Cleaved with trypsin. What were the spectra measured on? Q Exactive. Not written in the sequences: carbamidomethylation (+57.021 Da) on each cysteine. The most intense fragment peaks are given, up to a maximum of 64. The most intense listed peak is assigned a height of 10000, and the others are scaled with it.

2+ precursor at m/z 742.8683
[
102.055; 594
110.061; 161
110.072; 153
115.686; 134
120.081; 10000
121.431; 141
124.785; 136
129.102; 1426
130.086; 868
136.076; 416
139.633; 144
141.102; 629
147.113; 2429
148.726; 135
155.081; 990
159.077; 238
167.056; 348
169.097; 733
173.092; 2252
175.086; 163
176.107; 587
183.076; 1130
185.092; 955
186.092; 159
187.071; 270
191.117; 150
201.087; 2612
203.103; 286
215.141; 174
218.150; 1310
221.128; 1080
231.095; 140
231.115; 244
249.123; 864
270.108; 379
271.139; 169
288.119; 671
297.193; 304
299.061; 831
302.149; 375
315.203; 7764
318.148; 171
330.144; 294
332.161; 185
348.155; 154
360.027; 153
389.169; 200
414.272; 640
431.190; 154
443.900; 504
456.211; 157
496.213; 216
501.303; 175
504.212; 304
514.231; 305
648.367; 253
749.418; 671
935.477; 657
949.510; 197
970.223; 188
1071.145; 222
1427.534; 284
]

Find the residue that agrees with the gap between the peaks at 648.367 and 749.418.
The peaks are 101.051 apart, matching threonine (T) with residue mass 101.048.

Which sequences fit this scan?
EAFTTGETFSVPAK
Probability: 99%

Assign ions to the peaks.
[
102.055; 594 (a1)
110.061; 161 (unknown)
110.072; 153 (unknown)
115.686; 134 (unknown)
120.081; 10000 (imm. F)
121.431; 141 (unknown)
124.785; 136 (unknown)
129.102; 1426 (y1-18)
130.086; 868 (y1-17)
136.076; 416 (unknown)
139.633; 144 (unknown)
141.102; 629 (internal PA-28)
147.113; 2429 (y1)
148.726; 135 (unknown)
155.081; 990 (unknown)
159.077; 238 (internal TG)
167.056; 348 (unknown)
169.097; 733 (internal PA)
173.092; 2252 (a2)
175.086; 163 (unknown)
176.107; 587 (unknown)
183.076; 1130 (b2-18)
185.092; 955 (internal TT-18)
186.092; 159 (unknown)
187.071; 270 (internal GE)
191.117; 150 (unknown)
201.087; 2612 (b2)
203.103; 286 (internal TT)
215.141; 174 (unknown)
218.150; 1310 (y2)
221.128; 1080 (internal FT-28)
231.095; 140 (unknown)
231.115; 244 (internal FT-18)
249.123; 864 (internal FT)
270.108; 379 (internal TGE-18)
271.139; 169 (unknown)
288.119; 671 (internal TGE)
297.193; 304 (y3-18)
299.061; 831 (unknown)
302.149; 375 (unknown)
315.203; 7764 (y3)
318.148; 171 (unknown)
330.144; 294 (b3-18)
332.161; 185 (unknown)
348.155; 154 (b3)
360.027; 153 (unknown)
389.169; 200 (internal TTGE)
414.272; 640 (y4)
431.190; 154 (b4-18)
443.900; 504 (unknown)
456.211; 157 (unknown)
496.213; 216 (unknown)
501.303; 175 (y5)
504.212; 304 (unknown)
514.231; 305 (unknown)
648.367; 253 (y6)
749.418; 671 (y7)
935.477; 657 (y9)
949.510; 197 (unknown)
970.223; 188 (unknown)
1071.145; 222 (unknown)
1427.534; 284 (unknown)
]

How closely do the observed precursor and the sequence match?
Theory gives m/z 742.8670; the error is then +1.7 ppm.

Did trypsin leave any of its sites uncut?
There are none.

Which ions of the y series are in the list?
y1, y2, y3, y4, y5, y6, y7 and y9.